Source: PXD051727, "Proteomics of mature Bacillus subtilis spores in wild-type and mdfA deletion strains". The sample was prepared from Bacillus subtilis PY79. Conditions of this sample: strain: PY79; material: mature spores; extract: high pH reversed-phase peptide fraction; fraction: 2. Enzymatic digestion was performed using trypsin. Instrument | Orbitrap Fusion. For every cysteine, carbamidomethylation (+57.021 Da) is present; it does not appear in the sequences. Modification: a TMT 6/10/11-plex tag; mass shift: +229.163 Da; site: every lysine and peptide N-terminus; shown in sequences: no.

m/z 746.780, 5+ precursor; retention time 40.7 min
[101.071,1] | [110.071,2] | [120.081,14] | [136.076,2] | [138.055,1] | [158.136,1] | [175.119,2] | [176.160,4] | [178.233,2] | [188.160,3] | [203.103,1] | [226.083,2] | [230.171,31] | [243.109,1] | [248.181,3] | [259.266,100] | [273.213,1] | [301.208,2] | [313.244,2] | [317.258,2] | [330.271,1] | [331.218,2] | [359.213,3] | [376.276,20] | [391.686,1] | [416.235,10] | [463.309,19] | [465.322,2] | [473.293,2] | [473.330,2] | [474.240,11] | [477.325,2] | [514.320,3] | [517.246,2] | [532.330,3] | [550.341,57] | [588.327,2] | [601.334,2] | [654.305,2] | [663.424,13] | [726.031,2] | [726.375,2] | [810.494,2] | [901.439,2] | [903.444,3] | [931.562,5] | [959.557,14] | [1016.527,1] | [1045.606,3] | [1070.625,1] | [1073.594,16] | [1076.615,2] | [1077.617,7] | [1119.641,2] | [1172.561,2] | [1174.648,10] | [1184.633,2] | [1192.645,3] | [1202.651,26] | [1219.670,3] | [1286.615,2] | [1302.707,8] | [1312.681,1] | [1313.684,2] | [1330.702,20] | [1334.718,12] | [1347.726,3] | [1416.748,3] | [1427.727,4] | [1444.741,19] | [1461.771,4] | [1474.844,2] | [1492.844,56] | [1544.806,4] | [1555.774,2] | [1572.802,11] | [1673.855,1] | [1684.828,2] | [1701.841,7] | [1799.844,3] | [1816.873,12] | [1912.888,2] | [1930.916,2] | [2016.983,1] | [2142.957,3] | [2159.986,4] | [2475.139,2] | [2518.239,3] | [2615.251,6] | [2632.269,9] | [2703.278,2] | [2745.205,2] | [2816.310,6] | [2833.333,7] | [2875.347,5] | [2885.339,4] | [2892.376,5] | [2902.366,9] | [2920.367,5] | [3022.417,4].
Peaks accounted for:
376.28 y1 +K
463.31 y2 +S
550.34 y3 +S
663.42 y4 +I
810.49 y5 +F
359.21 b1 +E
474.24 b2 +D
959.56 b4 +QK
1073.59 b5 +N
1202.65 b6 +E
1330.70 b7 +Q
1444.74 b8 +N
1572.80 b9 +Q
1701.84 b10 +E
1816.87 b11 +D
1930.92 b12 +N
2159.99 b14 +ND
2632.27 b16 +KD
2833.33 b18 +SN
2920.37 b19 +S
532.33 y3-H2O
1184.63 b6-H2O
1312.68 b7-H2O
1313.68 b7-NH3
1427.73 b8-NH3
1555.77 b9-NH3
1684.83 b10-NH3
1799.84 b11-NH3
2142.96 b14-NH3
2615.25 b16-NH3
2816.31 b18-NH3
2902.37 b19-H2O
331.22 a1
931.56 a4
1045.61 a5
1174.65 a6
1302.71 a7
1416.75 a8
1544.81 a9
1673.86 a10
2892.38 a19
243.11 int(QN)
473.29 int(DK)
101.07 immonium Q
120.08 immonium F
230.17 tag ion
Candidate: EDQKNEQNQEDNNDKDSNSFISSK
Est. probability: 0.99
Calculated monoisotopic mass: 3728.8537 Da
From protein: Spore coat protein B (cotB, P07789)
Location: 232-255